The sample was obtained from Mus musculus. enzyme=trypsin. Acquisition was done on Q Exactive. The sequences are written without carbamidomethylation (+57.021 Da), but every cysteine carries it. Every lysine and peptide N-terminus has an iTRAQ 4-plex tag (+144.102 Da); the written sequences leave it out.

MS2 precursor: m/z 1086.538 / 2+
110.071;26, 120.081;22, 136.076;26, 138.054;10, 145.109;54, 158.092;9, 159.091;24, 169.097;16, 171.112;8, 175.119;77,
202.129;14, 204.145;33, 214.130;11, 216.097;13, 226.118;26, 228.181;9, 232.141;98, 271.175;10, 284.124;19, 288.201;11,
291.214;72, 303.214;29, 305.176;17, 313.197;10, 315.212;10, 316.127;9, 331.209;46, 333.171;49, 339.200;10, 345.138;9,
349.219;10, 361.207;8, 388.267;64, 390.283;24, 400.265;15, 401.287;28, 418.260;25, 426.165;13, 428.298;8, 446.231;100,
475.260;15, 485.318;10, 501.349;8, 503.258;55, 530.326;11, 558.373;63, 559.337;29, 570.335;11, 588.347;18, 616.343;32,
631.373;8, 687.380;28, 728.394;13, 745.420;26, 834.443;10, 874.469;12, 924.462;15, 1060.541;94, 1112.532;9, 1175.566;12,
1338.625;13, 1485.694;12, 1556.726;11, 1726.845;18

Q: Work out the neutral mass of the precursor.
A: 2171.061 Da, calculated as (m/z − 1.00728) × 2.

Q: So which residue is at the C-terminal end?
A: R, that is, arginine.

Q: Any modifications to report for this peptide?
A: Yes, namely deamidation on N3.

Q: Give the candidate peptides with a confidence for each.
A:
- SVN(+0.98)GLAFYDWENTELIR (prob. 99%)

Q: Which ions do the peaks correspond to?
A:
- 120.081: immonium F
- 136.076: immonium Y
- 145.109: intact tag
- 158.092: y1-NH3
- 159.091: immonium W
- 171.112: int GL
- 175.119: y1
- 204.145: a1
- 216.097: int NT
- 232.141: b1
- 271.175: y2-NH3
- 288.201: y2
- 303.214: a2
- 313.197: b2-H2O
- 316.127: int WE
- 331.209: b2
- 345.138: int ENT
- 401.287: y3
- 426.165: int FYD
- 446.231: b3
- 475.260: a4
- 503.258: b4
- 530.326: y4
- 588.347: a5
- 616.343: b5
- 631.373: y5
- 687.380: b6
- 728.394: y6-NH3
- 745.420: y6
- 834.443: b7
- 874.469: y7
- 1060.541: y8
- 1112.532: b9
- 1175.566: y9
- 1338.625: y10
- 1485.694: y11
- 1556.726: y12
- 1726.845: y14

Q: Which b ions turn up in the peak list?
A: b1, b2, b3, b4, b5, b6, b7 and b9.

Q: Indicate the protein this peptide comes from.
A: Coatomer subunit beta' (Copb2, O55029), residues 443 to 459.

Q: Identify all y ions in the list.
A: y1, y2, y3, y4, y5, y6, y7, y8, y9, y10, y11, y12 and y14.

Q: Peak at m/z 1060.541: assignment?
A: The ion y8 accounts for m/z 1060.541: the last 8 residues (WENTELIR), charge 1+.